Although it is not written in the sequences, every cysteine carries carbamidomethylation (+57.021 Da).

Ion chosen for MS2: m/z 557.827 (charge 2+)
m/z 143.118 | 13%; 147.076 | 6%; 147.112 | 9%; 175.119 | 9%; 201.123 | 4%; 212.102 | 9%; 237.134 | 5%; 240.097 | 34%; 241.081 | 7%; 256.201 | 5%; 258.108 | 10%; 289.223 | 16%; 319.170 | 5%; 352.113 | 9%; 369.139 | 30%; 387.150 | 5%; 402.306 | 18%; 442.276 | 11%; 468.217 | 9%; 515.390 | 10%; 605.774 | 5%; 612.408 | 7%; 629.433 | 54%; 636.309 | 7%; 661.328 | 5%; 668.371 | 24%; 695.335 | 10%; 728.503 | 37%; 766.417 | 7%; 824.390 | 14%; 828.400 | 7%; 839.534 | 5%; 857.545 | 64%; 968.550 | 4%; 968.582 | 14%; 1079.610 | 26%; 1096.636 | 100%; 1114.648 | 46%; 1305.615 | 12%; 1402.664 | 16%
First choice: EQEVNILK(me)K, leaning / EQEVNILKK(me), doubtful
Positional isomers that this scan does not fully resolve.
From protein: Myosin-9 (MYH9, P35579); Precursor neutral mass: 1113.639 Da
Explained peaks, taking the likeliest candidate:
857.545,y7
629.433,y5
1114.648,parent
728.503,y6
240.097,b2-H2O
369.139,b3-H2O
402.306,y3
289.223,y2
968.582,y8-NH3
258.108,b2
515.390,y4
695.335,b6-H2O
147.112,y1
241.081,b2-NH3
612.408,y5-NH3
839.534,y7-H2O
387.150,b3
256.201,LK(me) internal

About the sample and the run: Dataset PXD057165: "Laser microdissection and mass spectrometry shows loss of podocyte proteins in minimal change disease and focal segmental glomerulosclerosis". The origin of the sample is Homo sapiens. Sample conditions: material: kidney glomeruli (laser-microdissected, FFPE biopsy); clinical group: membranous nephropathy. Peptides were generated by digestion with trypsin. Mass spectrometer: Q Exactive.